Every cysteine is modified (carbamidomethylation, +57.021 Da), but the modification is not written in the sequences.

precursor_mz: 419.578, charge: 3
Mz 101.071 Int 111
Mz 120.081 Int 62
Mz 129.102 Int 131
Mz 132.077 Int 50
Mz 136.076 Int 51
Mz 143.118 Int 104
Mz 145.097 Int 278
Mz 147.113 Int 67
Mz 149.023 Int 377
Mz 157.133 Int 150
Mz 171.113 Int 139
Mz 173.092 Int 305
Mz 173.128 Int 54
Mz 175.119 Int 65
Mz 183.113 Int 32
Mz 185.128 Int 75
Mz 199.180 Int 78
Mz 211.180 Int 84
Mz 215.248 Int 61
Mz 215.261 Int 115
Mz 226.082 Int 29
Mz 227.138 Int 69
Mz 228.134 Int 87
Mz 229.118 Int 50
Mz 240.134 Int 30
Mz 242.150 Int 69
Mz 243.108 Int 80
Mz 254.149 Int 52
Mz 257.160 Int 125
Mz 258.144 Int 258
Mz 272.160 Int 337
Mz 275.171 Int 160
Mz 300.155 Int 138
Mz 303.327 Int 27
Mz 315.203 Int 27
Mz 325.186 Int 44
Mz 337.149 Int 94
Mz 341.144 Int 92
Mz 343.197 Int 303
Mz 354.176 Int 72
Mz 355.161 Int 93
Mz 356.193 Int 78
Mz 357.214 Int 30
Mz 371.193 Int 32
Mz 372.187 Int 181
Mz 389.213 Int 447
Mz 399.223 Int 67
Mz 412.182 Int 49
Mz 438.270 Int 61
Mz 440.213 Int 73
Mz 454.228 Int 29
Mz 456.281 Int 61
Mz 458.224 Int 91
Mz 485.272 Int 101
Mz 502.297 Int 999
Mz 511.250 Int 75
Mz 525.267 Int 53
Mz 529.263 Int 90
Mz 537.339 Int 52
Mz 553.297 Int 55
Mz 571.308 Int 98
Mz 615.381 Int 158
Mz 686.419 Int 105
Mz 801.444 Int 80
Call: TAVAIDAILNQK
Confidence: 0.40
Next best: ATVAIDAIINQK (prob. 0.35); TAVAIDAIINQK (prob. 0.20)
Precursor neutral mass: 1255.712 Da
Labelled peaks, taking the likeliest candidate: 502.30 [y4] | 389.21 [y3] | 272.16 [b3] | 173.09 [b2] | 343.20 [b4] | 145.10 [a2] | 258.14 [y2-NH3] | 372.19 [y3-NH3] | 275.17 [y2] | 615.38 [y5] | 157.13 [AI-CO internal] | 171.11 [AV internal] | 300.16 [AID internal] | 129.10 [y1-H2O] | 257.16 [y2-H2O] | 101.07 [imm Q] | 686.42 [y6] | 143.12 [AV-CO internal] | 485.27 [y4-NH3] | 571.31 [b6] | 228.13 [LN internal] | 243.11 [NQ internal] | 801.44 [y7] | 356.19 [LNQ internal] | 185.13 [AI internal] | 242.15 [AVA internal] | 147.11 [y1] | 399.22 [VAID internal] | 456.28 [b5] | 438.27 [b5-H2O] | 553.30 [b6-H2O] | 254.15 [b3-H2O] | 229.12 [ID internal] | 325.19 [b4-H2O] | 371.19 [AIDA internal] | 315.20 [a4]

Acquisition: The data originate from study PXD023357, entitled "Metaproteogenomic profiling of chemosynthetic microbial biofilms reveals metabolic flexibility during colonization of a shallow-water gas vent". Protein cleavage by trypsin.